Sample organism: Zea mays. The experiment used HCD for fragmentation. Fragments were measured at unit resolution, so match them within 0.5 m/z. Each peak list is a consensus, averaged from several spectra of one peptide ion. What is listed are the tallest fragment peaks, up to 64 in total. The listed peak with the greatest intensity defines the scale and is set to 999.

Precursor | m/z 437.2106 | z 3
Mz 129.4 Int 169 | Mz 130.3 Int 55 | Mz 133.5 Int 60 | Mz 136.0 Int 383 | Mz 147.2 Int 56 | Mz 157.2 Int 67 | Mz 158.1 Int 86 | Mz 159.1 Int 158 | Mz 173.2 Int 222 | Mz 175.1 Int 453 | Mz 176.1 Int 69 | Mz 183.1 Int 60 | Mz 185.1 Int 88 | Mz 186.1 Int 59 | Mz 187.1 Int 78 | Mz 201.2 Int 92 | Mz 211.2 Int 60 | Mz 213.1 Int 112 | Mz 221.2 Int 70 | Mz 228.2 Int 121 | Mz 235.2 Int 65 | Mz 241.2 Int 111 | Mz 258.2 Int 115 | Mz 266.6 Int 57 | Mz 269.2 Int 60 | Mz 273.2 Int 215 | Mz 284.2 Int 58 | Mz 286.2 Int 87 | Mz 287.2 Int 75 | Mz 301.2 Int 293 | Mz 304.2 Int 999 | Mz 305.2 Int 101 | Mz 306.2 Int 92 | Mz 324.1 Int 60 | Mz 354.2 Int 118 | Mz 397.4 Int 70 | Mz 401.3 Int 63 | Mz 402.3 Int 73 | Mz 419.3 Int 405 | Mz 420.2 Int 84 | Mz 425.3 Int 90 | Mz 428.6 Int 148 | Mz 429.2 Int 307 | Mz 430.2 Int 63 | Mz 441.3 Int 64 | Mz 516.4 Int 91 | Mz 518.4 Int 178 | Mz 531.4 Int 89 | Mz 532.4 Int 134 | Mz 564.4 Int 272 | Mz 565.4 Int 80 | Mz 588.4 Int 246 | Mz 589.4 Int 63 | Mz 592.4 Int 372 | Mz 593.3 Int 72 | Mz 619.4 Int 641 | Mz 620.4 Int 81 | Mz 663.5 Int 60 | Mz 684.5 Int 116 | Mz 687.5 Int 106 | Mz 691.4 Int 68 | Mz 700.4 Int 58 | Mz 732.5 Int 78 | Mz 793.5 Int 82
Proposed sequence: HYAGYVTVDER - almost certain, 99%
Modifications: none | Elemental formula: C58H84N16O19 | Bond coverage: 8 of 10
Ions assigned: 136.0 is imm(Y); 157.2 is y1-H2O+; 158.1 is y1-NH3+; 175.1 is y1+; 273.2 is a2+; 286.2 is y2-H2O+; 301.2 is b2+; 304.2 is y2+; 354.2 is b3-H2O+; 402.3 is y3-NH3+; 419.3 is y3+; 420.2 is y3+ isotope; 429.2 is b4+; 430.2 is b4+ isotope; 441.3 is y7++; 518.4 is y4+; 592.4 is b5+; 593.3 is b5+ isotope; 619.4 is y5+; 620.4 is y5+ isotope; 691.4 is b6+; 700.4 is y6-H2O+